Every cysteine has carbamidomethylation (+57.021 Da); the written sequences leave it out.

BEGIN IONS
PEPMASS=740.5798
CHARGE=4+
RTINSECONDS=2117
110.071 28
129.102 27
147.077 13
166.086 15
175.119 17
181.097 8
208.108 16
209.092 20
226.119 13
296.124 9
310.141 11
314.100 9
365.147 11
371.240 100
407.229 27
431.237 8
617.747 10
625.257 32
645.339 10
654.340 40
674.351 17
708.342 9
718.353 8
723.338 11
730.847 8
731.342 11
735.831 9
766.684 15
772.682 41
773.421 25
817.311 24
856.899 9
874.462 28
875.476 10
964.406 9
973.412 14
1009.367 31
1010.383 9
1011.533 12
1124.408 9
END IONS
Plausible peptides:
* QPSSQDPPDASHCEDPQAHTVTSDPVR as its M+1 isotope 90%
Explained intensity: 62% | Bonds covered: 9 of 26 | From protein: A-kinase anchor protein 13 (AKAP13, Q12802) | Protein positions: 697-723
Matched peaks:
ion	m/z
y3	371.240
y21(3+)	772.682
y12(2+)	654.340
b6-18	625.257
H immonium	110.071
y8	874.462
y7	773.421
b15-18(2+)	817.311
b2-17	209.092
y6	674.351
y1	175.119
b2-18	208.108
b2	226.119
y9	1011.533
int(DPP)	310.141
y12-18(2+)	645.339
prec-18(4+)	735.831
b3-17	296.124

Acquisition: The sample was taken from Homo sapiens. Sample conditions: clinical group: histologically normal; time: adult; material: CD8+ T cells; extract: SDS-PAGE gel protein fractionation; method: gel fractionation, LTQ Orbitrap Elite; fraction: 05. The peptides come from proteins digested with trypsin. Peptide fragmentation: HCD.